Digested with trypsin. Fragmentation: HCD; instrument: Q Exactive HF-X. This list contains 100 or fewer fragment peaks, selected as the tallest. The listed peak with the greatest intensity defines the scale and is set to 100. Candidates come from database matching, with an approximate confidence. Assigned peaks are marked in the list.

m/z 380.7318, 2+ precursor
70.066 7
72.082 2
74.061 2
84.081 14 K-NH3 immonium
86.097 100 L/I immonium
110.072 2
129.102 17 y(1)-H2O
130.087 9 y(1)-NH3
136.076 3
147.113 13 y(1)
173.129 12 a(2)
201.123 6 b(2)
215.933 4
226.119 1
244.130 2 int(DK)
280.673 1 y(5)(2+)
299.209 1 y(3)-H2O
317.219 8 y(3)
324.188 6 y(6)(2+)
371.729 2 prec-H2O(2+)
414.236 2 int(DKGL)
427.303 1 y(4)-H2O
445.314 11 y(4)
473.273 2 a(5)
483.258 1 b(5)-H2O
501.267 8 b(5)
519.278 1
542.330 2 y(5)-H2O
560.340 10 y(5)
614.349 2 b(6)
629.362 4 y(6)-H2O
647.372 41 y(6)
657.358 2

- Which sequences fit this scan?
  LSDKGLK
Posterior probability: 99%

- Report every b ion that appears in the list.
  b2, b5 and b6.

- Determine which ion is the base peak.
  At m/z 86.097 the ion is L/I immonium, which denotes the immonium ion of leucine or isoleucine.

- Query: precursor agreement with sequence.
  Computed m/z 380.7318, giving 0.0 ppm error.